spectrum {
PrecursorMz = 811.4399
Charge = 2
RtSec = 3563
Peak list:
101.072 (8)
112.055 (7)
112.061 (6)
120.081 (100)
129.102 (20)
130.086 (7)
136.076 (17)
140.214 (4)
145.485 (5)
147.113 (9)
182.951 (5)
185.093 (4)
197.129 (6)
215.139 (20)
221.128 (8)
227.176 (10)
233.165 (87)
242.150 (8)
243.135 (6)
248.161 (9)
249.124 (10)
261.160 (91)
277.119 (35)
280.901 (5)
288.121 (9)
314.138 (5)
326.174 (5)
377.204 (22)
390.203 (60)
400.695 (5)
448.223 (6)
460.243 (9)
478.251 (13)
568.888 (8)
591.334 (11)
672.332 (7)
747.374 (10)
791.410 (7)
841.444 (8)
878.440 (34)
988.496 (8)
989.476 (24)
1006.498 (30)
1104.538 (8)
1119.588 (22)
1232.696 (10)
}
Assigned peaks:
147.113: y1
377.204: y3
478.251: y4
591.334: y5
791.410: y7
878.440: y8
1006.498: y9
1119.588: y10
261.160: b2
390.203: b3
129.102: y1-H2O
130.086: y1-NH3
460.243: y4-H2O
988.496: y9-H2O
989.476: y9-NH3
233.165: a2
197.129: int LT-H2O
215.139: int LT
227.176: int IL
242.150: int LQ
243.135: int EI
249.124: int FE-CO
277.119: int FE
288.121: int SAE
101.072: Q immonium
120.081: F immonium
Top hit: IFEILQSAELTTEK (confidence 0.99)
Elemental formula: C73H120N16O25
Monoisotopic mass: 1620.8611 Da
Mass error: +2.6 ppm
Explained intensity: 82%
Backbone bonds with an ion: 10 of 13
Measured neutral mass: 1620.865 Da
Order not shown by the fragments: I1-F2, A8-E9, T12-E13

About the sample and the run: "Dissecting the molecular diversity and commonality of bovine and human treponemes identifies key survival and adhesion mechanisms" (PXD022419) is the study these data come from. The sample: organism: Treponema pedis; material: cell pellet. Cleavage enzyme: trypsin. Analysis was carried out on Q Exactive.